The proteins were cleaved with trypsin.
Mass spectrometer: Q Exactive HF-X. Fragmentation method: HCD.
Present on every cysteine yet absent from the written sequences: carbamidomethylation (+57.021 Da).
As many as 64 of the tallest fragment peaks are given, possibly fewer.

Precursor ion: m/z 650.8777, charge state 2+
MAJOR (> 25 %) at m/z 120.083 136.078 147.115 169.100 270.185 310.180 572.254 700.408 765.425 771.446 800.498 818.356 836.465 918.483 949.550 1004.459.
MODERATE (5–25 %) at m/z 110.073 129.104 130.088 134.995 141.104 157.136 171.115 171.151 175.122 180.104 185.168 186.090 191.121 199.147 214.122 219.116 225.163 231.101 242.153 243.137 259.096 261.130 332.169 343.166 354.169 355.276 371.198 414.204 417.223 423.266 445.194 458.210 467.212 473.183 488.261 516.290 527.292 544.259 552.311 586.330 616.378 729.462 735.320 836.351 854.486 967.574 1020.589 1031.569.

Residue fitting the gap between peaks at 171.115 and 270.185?
Gap of 99.070 observed, consistent with residue mass 99.068 for valine (V).

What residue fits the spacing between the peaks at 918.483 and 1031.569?
Measured gap 113.086 versus residue mass 113.084: a match to leucine or isoleucine (L/I).

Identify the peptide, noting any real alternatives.
IGVLM[Oxidation]APESIVR - very strong

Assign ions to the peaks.
y1 (175.122) | y6 (700.408) | y7 (771.446) | y8 (918.483) | y9 (1031.569) | y9²⁺ (516.290) | b2 (171.115) | b3 (270.185) | y5-NH3 (586.330) | y8-CH4SO (854.486) | y9-CH4SO (967.574) | LM[Oxidation]A internal (332.169) | GVLM[Oxidation] internal (417.223)

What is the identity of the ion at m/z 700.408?
The peak at m/z 700.408 is y6: the last 6 residues (PESIVR), charge 1+.

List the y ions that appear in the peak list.
y1, y6, y7, y8 and y9.